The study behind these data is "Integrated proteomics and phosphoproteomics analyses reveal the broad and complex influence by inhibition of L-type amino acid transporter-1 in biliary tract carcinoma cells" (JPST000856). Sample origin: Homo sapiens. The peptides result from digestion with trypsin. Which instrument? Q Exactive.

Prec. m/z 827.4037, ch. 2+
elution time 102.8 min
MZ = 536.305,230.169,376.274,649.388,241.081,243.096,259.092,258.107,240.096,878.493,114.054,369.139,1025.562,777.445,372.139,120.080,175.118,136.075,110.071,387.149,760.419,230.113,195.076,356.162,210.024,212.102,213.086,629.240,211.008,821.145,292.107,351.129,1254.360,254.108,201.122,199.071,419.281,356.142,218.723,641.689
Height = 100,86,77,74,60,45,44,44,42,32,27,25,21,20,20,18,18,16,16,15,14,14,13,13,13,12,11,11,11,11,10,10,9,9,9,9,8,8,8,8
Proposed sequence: [Acetyl]-AEEQEFTQLC[Carbamidomethyl]K[TMT6plex]
Assignment confidence: very high
Error: +0.6 ppm | Share of listed intensity explained: 79% | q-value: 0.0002 | Protein's organism: Homo sapiens | Neutral mass: 1652.793 Da
Annotated peaks:
376.274,y1
536.305,y2
649.388,y3
777.445,y4
878.493,y5
1025.562,y6
114.054,b1
243.096,b2
372.139,b3
629.240,b5
760.419,y4-NH3
212.102,int. TQ-H2O
230.113,int. TQ
240.096,int. EQ-H2O
241.081,int. EE-H2O
258.107,int. EQ
259.092,int. EE
369.139,int. EEQ-H2O
387.149,int. EEQ
120.080,Imm-F
230.169,tag ion